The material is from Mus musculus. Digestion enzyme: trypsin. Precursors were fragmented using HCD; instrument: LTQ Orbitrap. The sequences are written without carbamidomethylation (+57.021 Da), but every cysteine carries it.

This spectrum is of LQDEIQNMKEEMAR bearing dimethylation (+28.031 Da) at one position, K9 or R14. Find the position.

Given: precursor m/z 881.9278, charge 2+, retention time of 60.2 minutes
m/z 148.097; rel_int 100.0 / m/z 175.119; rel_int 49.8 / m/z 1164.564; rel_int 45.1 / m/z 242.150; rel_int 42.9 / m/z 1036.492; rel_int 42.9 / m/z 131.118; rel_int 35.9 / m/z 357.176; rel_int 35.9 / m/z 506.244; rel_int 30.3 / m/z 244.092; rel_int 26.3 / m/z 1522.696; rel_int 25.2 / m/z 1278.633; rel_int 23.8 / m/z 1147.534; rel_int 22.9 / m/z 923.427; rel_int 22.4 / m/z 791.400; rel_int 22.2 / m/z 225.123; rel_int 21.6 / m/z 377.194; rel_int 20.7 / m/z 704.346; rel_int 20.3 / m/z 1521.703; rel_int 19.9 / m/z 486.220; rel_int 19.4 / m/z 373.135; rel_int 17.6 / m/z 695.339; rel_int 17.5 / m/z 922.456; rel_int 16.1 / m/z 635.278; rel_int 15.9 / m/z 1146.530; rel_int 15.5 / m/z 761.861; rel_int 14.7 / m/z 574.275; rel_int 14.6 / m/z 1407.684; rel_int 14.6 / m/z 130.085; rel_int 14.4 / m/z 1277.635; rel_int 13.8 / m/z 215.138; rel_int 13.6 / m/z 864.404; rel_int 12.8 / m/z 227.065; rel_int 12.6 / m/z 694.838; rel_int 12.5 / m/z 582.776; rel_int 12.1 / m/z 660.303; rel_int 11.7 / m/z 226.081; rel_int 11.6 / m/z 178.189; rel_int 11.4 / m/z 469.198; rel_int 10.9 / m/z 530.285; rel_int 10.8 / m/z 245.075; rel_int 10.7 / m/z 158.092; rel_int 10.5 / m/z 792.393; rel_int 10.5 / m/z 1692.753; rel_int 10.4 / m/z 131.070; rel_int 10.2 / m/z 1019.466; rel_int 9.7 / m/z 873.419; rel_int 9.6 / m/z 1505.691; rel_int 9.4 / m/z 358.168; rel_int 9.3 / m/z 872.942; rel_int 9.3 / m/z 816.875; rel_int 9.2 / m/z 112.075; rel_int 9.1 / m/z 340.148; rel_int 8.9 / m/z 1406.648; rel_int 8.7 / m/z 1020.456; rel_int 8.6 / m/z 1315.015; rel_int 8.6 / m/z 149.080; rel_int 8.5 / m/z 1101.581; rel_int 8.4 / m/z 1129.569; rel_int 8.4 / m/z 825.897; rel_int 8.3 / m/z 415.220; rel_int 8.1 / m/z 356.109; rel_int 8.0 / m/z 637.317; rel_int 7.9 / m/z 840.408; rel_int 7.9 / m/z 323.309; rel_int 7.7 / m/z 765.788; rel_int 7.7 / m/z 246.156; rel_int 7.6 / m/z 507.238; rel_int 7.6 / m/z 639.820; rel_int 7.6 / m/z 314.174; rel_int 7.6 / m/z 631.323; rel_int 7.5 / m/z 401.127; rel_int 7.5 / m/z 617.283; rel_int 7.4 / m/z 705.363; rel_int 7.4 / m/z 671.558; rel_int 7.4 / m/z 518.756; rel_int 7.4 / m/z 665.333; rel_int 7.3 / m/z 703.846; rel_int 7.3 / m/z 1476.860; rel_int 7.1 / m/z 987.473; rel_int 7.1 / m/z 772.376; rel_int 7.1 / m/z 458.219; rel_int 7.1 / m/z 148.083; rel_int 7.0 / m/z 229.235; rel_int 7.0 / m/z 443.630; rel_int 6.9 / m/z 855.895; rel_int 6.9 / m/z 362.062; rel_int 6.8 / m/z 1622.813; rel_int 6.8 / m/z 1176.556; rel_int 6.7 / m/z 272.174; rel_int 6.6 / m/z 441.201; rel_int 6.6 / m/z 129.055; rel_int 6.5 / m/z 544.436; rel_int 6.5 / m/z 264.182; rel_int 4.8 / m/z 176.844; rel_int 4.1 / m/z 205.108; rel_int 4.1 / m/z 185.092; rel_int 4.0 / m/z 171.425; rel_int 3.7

The modification is located at K9, i.e. LQDEIQNMK[+28.0313]EEMAR. The ions y1 at 175.119, y3 at 377.194 and y4 at 506.244 fit K9 and not R14.

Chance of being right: 0.90
Ions assigned: 175.119 y1 | 1164.564 y9 | 242.150 b2 | 1036.492 y8 | 357.176 b3 | 506.244 y4 | 244.092 internal QD | 1522.696 y12 13C | 1147.534 y9-NH3 | 791.400 y6 | 225.123 b2-NH3 | 377.194 y3 | 1521.703 y12 | 486.220 b4 | 373.135 internal QDE | 695.339 y11-NH3++ | 922.456 y7 | 635.278 y5 | 1146.530 y9-H2O | 574.275 y9-NH3++ | 1277.635 y10 | 227.065 internal DE-H2O | 694.838 y11-H2O++ | 582.776 y9++ | 469.198 b4-NH3 | 245.075 internal DE | 158.092 y1-NH3 | 1019.466 y8-NH3 | 873.419 precursor-NH3++ | 816.875 y13-NH3++ | 340.148 b3-NH3 | 415.220 internal K[+28.0313]EE | 246.156 y2 | 617.283 y5-H2O | 518.756 y8++ | 703.846 y11++